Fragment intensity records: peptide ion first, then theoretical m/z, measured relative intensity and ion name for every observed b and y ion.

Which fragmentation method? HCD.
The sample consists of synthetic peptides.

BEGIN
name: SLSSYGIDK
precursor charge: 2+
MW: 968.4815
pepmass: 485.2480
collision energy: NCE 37
m/z	I	Annotation
147.113	0.280	y1
201.123	0.580	b2
262.140	1.000	y2
288.155	0.040	b3
375.224	0.210	y3
432.245	0.640	y4
595.309	0.390	y5
682.341	0.240	y6
769.373	0.890	y7
882.457	0.020	y8
END

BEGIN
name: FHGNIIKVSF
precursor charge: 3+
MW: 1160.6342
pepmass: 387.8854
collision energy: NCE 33
m/z	I	Annotation
166.086	0.460	y1
253.118	0.220	y2
285.135	1.000	b2
342.156	0.360	b3
352.187	0.040	y3
456.199	0.870	b4
480.282	0.620	y4
569.283	0.570	b5
593.366	0.120	y5
682.367	0.140	b6
END

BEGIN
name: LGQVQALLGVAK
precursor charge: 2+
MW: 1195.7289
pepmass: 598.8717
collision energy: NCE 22
m/z	I	Annotation
147.113	0.100	y1
171.113	0.070	b2
218.150	0.380	y2
299.171	0.810	b3
317.218	0.090	y3
374.240	0.400	y4
398.240	0.460	b4
400.255	0.010	y8²⁺
449.790	0.030	y9²⁺
487.324	0.260	y5
513.819	0.430	y10²⁺
526.298	0.220	b5
542.330	0.150	y11²⁺
597.336	0.150	b6
600.408	0.280	y6
671.445	0.600	y7
710.420	0.140	b7
799.504	1.000	y8
823.504	0.150	b8
880.525	0.060	b9
898.572	0.630	y9
979.594	0.160	b10
1026.631	0.040	y10
1050.631	0.050	b11
1083.652	0.110	y11
END

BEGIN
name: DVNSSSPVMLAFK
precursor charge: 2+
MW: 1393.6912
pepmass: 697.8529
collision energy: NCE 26
m/z	I	Annotation
147.113	0.080	y1
215.103	0.560	b2
294.181	0.170	y2
329.146	0.380	b3
365.218	0.270	y3
403.236	0.060	y7²⁺
416.178	0.270	b4
446.752	0.020	y8²⁺
478.302	0.130	y4
503.210	0.040	b5
533.784	0.020	y10²⁺
590.242	0.030	b6
590.805	0.150	y11²⁺
609.343	0.120	y5
708.411	0.020	y6
786.363	0.020	b8
805.464	1.000	y7
892.496	0.820	y8
917.403	0.010	b9
979.528	0.810	y9
1066.560	0.590	y10
1101.525	0.020	b11
1180.603	0.600	y11
1248.593	0.020	b12
END